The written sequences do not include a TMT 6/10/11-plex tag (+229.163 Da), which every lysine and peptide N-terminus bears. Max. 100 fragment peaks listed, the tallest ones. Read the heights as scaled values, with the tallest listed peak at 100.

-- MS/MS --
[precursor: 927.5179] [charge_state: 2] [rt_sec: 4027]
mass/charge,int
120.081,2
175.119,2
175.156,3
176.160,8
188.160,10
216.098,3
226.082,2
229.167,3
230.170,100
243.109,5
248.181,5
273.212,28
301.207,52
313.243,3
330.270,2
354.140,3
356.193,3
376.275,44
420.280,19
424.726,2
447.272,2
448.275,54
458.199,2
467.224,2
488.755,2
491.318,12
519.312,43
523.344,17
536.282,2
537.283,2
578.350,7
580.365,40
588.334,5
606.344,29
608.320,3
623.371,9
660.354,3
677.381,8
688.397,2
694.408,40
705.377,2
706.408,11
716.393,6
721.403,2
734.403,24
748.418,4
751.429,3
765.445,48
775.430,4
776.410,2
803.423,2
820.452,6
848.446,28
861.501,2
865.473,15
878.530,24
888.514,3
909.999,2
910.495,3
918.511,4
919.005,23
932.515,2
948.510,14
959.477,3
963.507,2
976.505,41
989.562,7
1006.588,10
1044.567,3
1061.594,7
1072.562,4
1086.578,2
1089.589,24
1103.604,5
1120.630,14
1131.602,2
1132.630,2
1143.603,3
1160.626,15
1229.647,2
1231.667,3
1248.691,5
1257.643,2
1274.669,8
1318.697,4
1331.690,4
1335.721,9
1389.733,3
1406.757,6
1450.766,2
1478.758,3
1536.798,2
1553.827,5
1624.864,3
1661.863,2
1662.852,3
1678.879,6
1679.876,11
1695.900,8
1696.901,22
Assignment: AFASQNQLANGFK
Confidence: very high, 99%
Not ruled out: none
PTMs: only the fixed ones
Error: +0.6 ppm
Bond coverage: 12 of 12
Observed mass: 1853.021 Da
Explained peaks: 120.081 F immonium, 216.098 int(SQ), 230.170 whole tag, 243.109 int(QN), 273.212 a1, 301.207 b1, 356.193 int(NQL), 376.275 y1, 420.280 a2, 448.275 b2, 458.199 int(SQNQ), 491.318 a3, 519.312 b3, 523.344 y2, 578.350 a4, 580.365 y3, 588.334 b4-H2O, 606.344 b4, 677.381 y4-NH3, 694.408 y4, 706.408 a5, 716.393 b5-H2O, 734.403 b5, 748.418 y5-NH3, 765.445 y5, 820.452 a6, 848.446 b6, 861.501 y6-NH3, 878.530 y6, 918.511 precursor-H2O++, 919.005 precursor-NH3++, 948.510 a7, 959.477 b7-NH3, 976.505 b7, 989.562 y7-NH3, 1006.588 y7, 1061.594 a8, 1072.562 b8-NH3, 1089.589 b8, 1103.604 y8-NH3, 1120.630 y8, 1132.630 a9, 1143.603 b9-NH3, 1160.626 b9, 1231.667 y9-NH3, 1248.691 y9, 1257.643 b10-NH3, 1274.669 b10, 1318.697 y10-NH3, 1331.690 b11, 1335.721 y10, 1389.733 y11-NH3, 1406.757 y11, 1450.766 a12, 1478.758 b12, 1536.798 y12-NH3, 1553.827 y12

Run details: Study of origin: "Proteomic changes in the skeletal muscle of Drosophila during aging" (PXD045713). The sample analysed here came from Drosophila melanogaster. Sample details: run type: fraction series; strain: w1118; material: thorax (skeletal muscle), male; mixed conditions: age 1 week and 8 weeks; fraction: 6. The protease used was trypsin. Measured on Orbitrap Fusion (HCD).